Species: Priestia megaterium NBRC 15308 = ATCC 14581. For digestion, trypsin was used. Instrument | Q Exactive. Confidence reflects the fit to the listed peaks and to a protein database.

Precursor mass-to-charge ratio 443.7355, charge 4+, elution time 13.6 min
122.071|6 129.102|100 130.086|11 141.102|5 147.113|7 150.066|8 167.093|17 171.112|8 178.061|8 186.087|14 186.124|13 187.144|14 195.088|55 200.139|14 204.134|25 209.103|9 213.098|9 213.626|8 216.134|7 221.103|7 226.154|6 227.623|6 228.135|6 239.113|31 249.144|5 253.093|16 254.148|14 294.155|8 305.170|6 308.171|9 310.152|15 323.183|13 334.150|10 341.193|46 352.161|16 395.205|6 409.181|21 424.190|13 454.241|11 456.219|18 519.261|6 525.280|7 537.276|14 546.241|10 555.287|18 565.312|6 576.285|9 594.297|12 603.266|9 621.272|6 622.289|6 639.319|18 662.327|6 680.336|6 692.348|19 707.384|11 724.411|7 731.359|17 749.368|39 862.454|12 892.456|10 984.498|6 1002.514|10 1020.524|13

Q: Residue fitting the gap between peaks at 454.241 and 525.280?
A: Delta = 71.039; match: alanine (A) (residue mass 71.037).

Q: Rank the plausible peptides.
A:
- SKTHANIGTIGHVDHGK, probability 99%

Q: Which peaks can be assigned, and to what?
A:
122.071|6[?] 129.102|100[y1-H2O] 130.086|11[y1-NH3] 141.102|5[?] 147.113|7[y1] 150.066|8[?] 167.093|17[?] 171.112|8[?] 178.061|8[?] 186.087|14[?] 186.124|13[y2-H2O] 187.144|14[?] 195.088|55[?] 200.139|14[?] 204.134|25[y2] 209.103|9[?] 213.098|9[?] 213.626|8[?] 216.134|7[b2] 221.103|7[?] 226.154|6[?] 227.623|6[b4++] 228.135|6[?] 239.113|31[?] 249.144|5[?] 253.093|16[?] 254.148|14[?] 294.155|8[internal GHV] 305.170|6[?] 308.171|9[internal IGH] 310.152|15[internal THA] 323.183|13[y3-H2O] 334.150|10[?] 341.193|46[y3] 352.161|16[internal HVD] 395.205|6[?] 409.181|21[internal GHVD] 424.190|13[internal THAN] 454.241|11[b4] 456.219|18[y4] 519.261|6[?] 525.280|7[b5] 537.276|14[y5-H2O] 546.241|10[?] 555.287|18[y5] 565.312|6[?] 576.285|9[?] 594.297|12[?] 603.266|9[?] 621.272|6[?] 622.289|6[b6-NH3] 639.319|18[b6] 662.327|6[?] 680.336|6[?] 692.348|19[y6] 707.384|11[?] 724.411|7[?] 731.359|17[y7-H2O] 749.368|39[y7] 862.454|12[y8] 892.456|10[b9-H2O] 984.498|6[?] 1002.514|10[y10-H2O] 1020.524|13[y10]

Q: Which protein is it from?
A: Elongation factor Tu (tuf, A0A0B6AH72), residues 9 to 25.

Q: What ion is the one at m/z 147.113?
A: The ion observed at m/z 147.113 is y1. It represents the last residue (K), charge 1+.